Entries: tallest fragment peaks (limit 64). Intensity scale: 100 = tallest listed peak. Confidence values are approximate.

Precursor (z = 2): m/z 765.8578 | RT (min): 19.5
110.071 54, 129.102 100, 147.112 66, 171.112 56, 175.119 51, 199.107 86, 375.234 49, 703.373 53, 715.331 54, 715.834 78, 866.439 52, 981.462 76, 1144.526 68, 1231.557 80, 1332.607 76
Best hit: TPTSYDYNVDVTR
Certainty: very high, 99%
Mass error: +0.8 ppm
Intensity explained: 78%
Cleavages seen: 9 of 12
Precursor neutral mass: 1529.701 Da
Order not fixed by the main ion series: N8-D10, V11-T12
Ions assigned:
110.071 54 = ?, 129.102 100 = ?, 147.112 66 = ?, 171.112 56 = a2, 175.119 51 = y1, 199.107 86 = b2, 375.234 49 = y3, 703.373 53 = y6, 715.331 54 = y12^2+, 715.834 78 = y12^2+ M+1, 866.439 52 = y7, 981.462 76 = y8, 1144.526 68 = y9, 1231.557 80 = y10, 1332.607 76 = y11

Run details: Experimental condition: material: biological traces on historical clothing; extract: SDS-PAGE single band, trypsin digest. The peptides come from proteins digested with trypsin. Mass spectrometer used: Orbitrap Astral.